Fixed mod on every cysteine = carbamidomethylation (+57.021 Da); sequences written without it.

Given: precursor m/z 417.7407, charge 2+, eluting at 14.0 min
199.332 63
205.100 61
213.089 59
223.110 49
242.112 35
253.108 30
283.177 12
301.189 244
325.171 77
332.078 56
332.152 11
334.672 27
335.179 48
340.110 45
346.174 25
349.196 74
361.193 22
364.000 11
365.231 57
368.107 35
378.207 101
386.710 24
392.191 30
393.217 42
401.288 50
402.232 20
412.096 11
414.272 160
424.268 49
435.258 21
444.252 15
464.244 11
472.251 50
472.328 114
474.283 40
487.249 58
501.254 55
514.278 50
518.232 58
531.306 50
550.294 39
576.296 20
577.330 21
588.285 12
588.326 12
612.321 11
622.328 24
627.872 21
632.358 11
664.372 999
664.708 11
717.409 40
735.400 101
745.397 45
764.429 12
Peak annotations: 301.19 (y3) | 414.27 (y4) | 577.33 (y5) | 664.37 (y6) | 283.18 (y3-H2O)
ID: AVSYLGPK
Est. probability: 0.98
Not ruled out: none
Calculated monoisotopic mass: 833.4647 Da
Error: +2.6 ppm
Intensity explained: 42%
Order not fixed by the main ion series: A1-V2, G6-K8

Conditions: Sample source (organism): Ovis aries. The proteins were cleaved with trypsin. Measurements were performed with timsTOF Pro as the instrument.